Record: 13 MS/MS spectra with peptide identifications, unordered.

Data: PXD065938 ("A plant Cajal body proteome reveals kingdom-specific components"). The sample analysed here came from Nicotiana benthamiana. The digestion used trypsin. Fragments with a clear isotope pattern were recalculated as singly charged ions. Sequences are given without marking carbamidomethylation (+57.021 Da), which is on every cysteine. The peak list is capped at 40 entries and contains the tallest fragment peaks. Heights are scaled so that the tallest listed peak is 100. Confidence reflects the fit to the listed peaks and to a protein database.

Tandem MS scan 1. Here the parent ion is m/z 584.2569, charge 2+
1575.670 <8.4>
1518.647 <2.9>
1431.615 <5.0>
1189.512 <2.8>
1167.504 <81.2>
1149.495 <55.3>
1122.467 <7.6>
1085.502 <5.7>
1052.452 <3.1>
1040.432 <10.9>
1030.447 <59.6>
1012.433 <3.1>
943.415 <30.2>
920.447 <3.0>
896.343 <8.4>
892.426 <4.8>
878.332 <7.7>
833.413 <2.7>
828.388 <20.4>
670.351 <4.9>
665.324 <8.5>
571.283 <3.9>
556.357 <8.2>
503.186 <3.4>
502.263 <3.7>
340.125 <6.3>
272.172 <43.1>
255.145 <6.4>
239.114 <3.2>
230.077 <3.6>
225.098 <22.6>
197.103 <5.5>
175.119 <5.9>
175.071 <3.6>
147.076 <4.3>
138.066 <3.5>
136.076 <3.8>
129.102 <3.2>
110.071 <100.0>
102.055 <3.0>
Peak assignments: 175.119 y1; 272.172 y2; 502.263 y4; 665.324 y5; 828.388 y6; 943.415 y7; 1030.447 y8; 225.098 b2; 340.125 b3; 503.186 b4; 896.343 b7; 255.145 y2-17; 1012.433 y8-18; 878.332 b7-18; 197.103 a2; 1167.504 precursor; 102.055 immonium E; 110.071 immonium H; 136.076 immonium Y
Peptide matches:
  HSDYYTEPR	99%
Share of listed intensity explained: 74%
Cleavages seen: 7 of 8
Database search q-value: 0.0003

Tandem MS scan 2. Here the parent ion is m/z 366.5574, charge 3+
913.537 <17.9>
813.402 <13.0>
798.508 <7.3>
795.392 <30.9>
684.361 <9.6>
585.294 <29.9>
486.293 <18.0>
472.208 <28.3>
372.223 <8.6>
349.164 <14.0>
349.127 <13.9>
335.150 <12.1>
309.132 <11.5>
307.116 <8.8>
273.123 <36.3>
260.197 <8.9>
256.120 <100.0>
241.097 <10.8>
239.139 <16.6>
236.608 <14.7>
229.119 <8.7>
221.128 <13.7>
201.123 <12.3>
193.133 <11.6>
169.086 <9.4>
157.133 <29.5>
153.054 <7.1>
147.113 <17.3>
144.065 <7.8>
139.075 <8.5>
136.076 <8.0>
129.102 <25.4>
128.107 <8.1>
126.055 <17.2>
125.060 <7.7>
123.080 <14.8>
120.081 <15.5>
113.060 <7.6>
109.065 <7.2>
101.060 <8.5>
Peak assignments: 147.113 y1; 260.197 y2; 486.293 y4; 798.508 y7; 913.537 y8; 129.102 y1-18; 157.133 a2
Peptide matches:
  ALDALKPELK	99%
Share of listed intensity explained: 19%
Cleavages seen: 5 of 9
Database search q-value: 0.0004

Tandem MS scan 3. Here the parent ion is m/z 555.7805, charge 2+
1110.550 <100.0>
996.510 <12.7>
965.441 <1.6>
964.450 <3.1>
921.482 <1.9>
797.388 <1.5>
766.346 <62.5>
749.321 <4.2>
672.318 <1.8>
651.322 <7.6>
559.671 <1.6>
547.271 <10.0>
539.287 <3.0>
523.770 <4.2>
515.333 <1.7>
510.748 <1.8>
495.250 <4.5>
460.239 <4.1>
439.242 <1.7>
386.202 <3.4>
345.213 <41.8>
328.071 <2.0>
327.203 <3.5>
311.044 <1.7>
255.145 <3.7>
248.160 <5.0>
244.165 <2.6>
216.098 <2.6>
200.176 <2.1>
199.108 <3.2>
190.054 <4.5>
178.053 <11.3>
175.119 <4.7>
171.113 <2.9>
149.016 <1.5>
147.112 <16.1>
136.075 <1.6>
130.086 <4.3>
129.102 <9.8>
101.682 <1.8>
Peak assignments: 147.112 y1; 248.160 y2; 345.213 y3; 460.239 y4; 672.318 y6; 996.510 y9; 439.242 b4; 651.322 b6; 766.346 b7; 964.450 b9; 129.102 y1-18; 130.086 y1-17; 327.203 y3-18; 749.321 b7-17; 255.145 a3; 547.271 precursor-17^2+; 1110.550 precursor; 171.113 PT-28 internal; 199.108 PT internal
Peptide matches:
  NPARPDDPTK	99%
Share of listed intensity explained: 83%
Cleavages seen: 6 of 9
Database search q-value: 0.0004

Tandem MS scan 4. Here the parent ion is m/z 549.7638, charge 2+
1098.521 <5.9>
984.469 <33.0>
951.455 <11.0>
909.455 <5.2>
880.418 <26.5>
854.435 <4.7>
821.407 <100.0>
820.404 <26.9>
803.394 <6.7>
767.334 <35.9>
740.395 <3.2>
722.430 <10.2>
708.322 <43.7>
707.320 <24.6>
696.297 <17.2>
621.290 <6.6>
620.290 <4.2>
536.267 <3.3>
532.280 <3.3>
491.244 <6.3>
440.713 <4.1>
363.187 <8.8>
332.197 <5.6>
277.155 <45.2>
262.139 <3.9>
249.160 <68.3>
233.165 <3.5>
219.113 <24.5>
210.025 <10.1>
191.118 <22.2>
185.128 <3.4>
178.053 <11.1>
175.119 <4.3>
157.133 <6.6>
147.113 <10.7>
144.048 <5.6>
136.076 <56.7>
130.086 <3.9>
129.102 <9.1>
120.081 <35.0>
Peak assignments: 147.113 y1; 536.267 y5; 696.297 y6; 767.334 y7; 880.418 y8; 440.713 y8^2+; 951.455 y9; 219.113 b2; 332.197 b3; 129.102 y1-18; 130.086 y1-17; 191.118 a2; 1098.521 precursor; 120.081 immonium F
Peptide matches:
  FALACNTSSK	99%
Share of listed intensity explained: 30%
Cleavages seen: 6 of 9
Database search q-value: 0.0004

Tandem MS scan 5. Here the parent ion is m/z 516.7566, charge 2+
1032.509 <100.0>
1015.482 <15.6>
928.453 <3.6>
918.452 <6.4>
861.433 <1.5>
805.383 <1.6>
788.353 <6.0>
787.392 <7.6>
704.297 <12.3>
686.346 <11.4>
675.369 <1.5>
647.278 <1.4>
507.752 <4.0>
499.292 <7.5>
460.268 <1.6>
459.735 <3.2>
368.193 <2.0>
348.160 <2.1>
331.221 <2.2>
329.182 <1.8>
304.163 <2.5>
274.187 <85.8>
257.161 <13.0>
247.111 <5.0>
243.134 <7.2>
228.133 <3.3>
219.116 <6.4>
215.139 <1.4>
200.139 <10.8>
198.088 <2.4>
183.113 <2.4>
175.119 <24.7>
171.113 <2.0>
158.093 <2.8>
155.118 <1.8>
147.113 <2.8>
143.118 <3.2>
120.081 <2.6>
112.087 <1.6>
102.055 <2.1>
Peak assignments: 175.119 y1; 331.221 y2; 460.268 y3; 805.383 y6; 918.452 y7; 459.735 y7^2+; 228.133 b2; 329.182 b3; 158.093 y1-17; 788.353 y6-17; 200.139 a2; 507.752 precursor-18^2+; 1032.509 precursor; 102.055 immonium E; 112.087 immonium R-17
Peptide matches:
  NLTEDERR	99%
Share of listed intensity explained: 46%
Cleavages seen: 6 of 7
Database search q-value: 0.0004

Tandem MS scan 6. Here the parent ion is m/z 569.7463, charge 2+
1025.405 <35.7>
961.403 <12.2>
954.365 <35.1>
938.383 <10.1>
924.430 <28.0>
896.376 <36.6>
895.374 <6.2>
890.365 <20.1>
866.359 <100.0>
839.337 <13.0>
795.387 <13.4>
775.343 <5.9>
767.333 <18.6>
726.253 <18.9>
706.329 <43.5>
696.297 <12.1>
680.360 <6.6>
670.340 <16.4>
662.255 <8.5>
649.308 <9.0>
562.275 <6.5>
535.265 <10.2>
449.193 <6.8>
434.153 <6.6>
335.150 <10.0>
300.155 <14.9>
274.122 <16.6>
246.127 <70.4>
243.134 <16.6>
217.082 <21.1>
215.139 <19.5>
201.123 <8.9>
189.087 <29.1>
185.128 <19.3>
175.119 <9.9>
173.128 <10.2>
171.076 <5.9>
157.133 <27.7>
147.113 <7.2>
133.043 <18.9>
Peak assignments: 175.119 y1; 335.150 y2; 726.253 y5; 839.337 y6; 954.365 y7; 1025.405 y8; 185.128 b2; 300.155 b3; 662.255 y5-64; 775.343 y6-64; 890.365 y7-64; 961.403 y8-64; 157.133 a2; 133.043 immonium C(cam)
Peptide matches:
  IADLDM(+15.99)ECR	99%
Share of listed intensity explained: 32%
Cleavages seen: 6 of 8
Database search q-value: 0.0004

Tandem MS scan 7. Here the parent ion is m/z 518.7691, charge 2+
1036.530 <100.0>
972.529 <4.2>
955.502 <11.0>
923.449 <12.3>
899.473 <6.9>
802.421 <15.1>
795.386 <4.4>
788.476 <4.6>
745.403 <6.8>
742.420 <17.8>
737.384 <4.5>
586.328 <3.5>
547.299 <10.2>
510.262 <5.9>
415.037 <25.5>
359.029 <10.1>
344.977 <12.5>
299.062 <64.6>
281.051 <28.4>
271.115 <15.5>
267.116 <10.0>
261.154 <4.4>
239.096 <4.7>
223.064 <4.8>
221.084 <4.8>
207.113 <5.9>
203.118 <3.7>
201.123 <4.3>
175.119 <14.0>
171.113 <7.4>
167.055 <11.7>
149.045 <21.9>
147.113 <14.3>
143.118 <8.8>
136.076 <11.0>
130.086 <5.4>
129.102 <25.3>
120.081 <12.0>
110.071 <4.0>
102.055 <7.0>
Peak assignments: 147.113 y1; 261.154 y2; 737.384 y6; 923.449 y8; 171.113 b2; 129.102 y1-18; 130.086 y1-17; 143.118 a2; 510.262 precursor-17^2+; 1036.530 precursor; 102.055 immonium E; 136.076 immonium Y
Peptide matches:
  LGEAYELNK	90%
Share of listed intensity explained: 38%
Cleavages seen: 5 of 8
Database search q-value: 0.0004

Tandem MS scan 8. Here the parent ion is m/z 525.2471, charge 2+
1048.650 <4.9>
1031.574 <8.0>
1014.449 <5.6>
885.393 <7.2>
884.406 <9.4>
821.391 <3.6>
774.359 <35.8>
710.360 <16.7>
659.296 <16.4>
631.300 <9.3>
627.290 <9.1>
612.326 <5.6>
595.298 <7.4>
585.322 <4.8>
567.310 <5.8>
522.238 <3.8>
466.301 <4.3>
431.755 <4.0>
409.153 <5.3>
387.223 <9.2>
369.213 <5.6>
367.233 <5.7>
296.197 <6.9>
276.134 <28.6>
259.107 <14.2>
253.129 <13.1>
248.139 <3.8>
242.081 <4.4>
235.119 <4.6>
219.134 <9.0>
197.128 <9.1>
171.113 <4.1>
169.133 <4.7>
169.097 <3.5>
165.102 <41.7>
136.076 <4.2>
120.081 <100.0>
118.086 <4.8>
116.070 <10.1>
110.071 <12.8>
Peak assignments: 116.070 y1; 253.129 y2; 627.290 y5; 774.359 y6; 276.134 b2; 235.119 y2-18; 710.360 y6-64; 885.393 y7-17; 259.107 b2-17; 248.139 a2; 409.153 FNM(+15.99) internal; 522.238 FNM(+15.99)I internal; 110.071 immonium H; 120.081 immonium F
Peptide matches:
  FQFNM(+15.99)IHP	99%
Share of listed intensity explained: 57%
Cleavages seen: 4 of 7
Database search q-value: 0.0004

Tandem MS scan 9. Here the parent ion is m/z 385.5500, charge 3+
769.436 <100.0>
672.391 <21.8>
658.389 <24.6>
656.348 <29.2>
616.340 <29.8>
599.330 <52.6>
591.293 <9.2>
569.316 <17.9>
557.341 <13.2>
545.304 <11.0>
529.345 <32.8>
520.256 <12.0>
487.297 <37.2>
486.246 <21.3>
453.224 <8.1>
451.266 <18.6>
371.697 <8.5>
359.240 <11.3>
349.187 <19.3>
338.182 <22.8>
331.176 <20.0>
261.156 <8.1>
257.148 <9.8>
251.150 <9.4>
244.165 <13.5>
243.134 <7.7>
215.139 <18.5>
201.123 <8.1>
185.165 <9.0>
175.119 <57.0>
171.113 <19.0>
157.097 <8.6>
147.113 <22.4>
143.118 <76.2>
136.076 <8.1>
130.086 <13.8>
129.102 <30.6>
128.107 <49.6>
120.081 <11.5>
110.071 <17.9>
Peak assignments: 147.113 y1; 261.156 y2; 520.256 y4; 591.293 y5; 338.182 b3; 451.266 b4; 129.102 y1-18; 130.086 y1-17; 110.071 immonium H
Peptide matches:
  THVILACVNK	90%
Share of listed intensity explained: 17%
Cleavages seen: 6 of 9
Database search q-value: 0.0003

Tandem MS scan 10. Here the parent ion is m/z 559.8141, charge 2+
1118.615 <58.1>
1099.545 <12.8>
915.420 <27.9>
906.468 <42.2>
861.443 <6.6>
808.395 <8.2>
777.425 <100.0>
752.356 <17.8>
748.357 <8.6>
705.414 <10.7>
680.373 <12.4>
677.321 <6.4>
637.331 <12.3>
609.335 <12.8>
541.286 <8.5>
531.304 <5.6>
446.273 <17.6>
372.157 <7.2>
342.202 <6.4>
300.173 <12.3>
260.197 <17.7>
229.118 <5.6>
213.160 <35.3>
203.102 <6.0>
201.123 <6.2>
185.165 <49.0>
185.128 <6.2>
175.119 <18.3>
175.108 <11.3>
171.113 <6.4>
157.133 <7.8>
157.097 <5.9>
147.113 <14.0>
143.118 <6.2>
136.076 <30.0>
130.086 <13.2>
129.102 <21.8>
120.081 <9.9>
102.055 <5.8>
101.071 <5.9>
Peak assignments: 175.119 y1; 446.273 y4; 609.335 y5; 680.373 y6; 777.425 y7; 906.468 y8; 213.160 b2; 342.202 b3; 185.165 a2; 1118.615 precursor; 143.118 AV-28 internal; 171.113 AV internal; 201.123 VE-28 internal; 229.118 VE internal; 102.055 immonium E; 136.076 immonium Y
Peptide matches:
  LVEPAYTAVR	99%
Share of listed intensity explained: 61%
Cleavages seen: 6 of 9
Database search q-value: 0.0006

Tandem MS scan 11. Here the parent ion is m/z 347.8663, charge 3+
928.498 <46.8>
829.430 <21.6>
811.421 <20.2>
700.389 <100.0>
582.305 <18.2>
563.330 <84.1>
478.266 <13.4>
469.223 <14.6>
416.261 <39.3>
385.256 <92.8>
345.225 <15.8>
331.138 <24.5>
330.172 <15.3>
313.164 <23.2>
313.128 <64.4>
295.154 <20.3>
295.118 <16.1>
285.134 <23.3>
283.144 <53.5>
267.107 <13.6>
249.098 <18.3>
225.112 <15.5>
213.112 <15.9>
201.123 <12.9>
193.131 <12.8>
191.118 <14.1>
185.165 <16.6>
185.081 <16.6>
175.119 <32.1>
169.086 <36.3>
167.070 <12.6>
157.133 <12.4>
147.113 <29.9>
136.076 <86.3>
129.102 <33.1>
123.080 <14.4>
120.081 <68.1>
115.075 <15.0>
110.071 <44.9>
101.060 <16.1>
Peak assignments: 175.119 y1; 345.225 y3; 416.261 y4; 563.330 y5; 700.389 y6; 829.430 y7; 928.498 y8; 811.421 y7-18; 185.165 a2; 110.071 immonium H; 120.081 immonium F
Peptide matches:
  IVEHFALGR	99%
Share of listed intensity explained: 39%
Cleavages seen: 7 of 8
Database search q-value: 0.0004

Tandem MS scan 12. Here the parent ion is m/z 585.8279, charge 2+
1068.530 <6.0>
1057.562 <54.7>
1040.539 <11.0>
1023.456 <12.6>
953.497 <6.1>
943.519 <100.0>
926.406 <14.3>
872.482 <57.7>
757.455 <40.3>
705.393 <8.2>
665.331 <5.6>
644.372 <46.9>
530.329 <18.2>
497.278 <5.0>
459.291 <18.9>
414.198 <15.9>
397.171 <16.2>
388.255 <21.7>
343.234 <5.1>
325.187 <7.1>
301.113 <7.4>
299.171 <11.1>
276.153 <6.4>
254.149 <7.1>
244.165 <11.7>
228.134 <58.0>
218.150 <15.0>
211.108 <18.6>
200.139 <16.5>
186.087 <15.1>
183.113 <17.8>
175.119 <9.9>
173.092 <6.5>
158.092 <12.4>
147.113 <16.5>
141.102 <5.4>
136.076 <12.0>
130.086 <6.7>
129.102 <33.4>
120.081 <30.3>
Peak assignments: 147.113 y1; 218.150 y2; 388.255 y4; 459.291 y5; 530.329 y6; 644.372 y7; 757.455 y8; 872.482 y9; 943.519 y10; 1057.562 y11; 228.134 b2; 299.171 b3; 414.198 b4; 953.497 b10; 129.102 y1-18; 130.086 y1-17; 1040.539 y11-17; 211.108 b2-17; 397.171 b4-17; 200.139 a2; 158.092 NA-28 internal; 186.087 NA internal; 301.113 NAD internal
Peptide matches:
  INADLNAAGIAK	99%
Share of listed intensity explained: 78%
Cleavages seen: 10 of 11
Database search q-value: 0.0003

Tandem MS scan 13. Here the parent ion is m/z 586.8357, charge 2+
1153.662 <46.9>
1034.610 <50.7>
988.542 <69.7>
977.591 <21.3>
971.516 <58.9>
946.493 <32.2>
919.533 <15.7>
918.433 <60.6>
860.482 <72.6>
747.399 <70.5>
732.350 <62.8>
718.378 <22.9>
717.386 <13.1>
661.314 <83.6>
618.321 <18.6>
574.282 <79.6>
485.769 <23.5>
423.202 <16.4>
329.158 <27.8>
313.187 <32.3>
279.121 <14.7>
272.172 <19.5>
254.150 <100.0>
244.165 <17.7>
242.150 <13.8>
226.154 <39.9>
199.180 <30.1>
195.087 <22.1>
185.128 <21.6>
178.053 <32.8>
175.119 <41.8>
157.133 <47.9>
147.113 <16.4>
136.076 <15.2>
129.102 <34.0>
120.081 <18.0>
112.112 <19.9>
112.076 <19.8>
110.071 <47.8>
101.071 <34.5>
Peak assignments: 175.119 y1; 747.399 y6; 860.482 y7; 988.542 y8; 185.128 b2; 313.187 b3; 971.516 y8-17; 485.769 y8-18^2+; 157.133 a2; 101.071 immonium Q
Peptide matches:
  ALQLSDLEKR	90%
Share of listed intensity explained: 32%
Cleavages seen: 4 of 9
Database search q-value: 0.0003